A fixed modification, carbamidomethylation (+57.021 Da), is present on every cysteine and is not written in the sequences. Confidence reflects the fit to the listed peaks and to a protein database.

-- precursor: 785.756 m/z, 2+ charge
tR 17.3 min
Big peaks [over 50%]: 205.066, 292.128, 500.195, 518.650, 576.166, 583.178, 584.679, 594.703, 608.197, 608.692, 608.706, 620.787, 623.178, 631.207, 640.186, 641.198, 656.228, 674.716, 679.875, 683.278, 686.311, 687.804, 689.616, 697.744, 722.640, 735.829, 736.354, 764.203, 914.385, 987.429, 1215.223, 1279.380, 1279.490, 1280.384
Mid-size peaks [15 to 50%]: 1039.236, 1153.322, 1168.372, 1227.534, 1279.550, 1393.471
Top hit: GM(+15.99)KDDDY(+79.97)DDQLC
Confidence in the match: 90%
Runners-up: none
Formula: C58H88N15O30PS2 | Calculated monoisotopic mass: 1569.5001 Da | Matched intensity: 22% | Bonds covered: 4 of 11 | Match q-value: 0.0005 | Source protein: Beta-arrestin-2 (ARRB2, P32121) | Position in protein: 398-409 | Species: Homo sapiens | Neutral mass: 1569.497 Da
Peak identities: 205.066 (b2), 292.128 (y2), 518.650 (b8 2+), 576.166 (b9 2+), 640.186 (b10 2+), 674.716 (y10-H2O 2+), 1279.380 (b10), 1280.384 (b10 isotope)

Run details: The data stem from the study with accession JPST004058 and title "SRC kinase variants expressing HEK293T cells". organism=Homo sapiens. Sample conditions: strain: HEK293T; material: cell lysate; extract: TiO2 phosphopeptide enrichment. Cleaved with trypsin.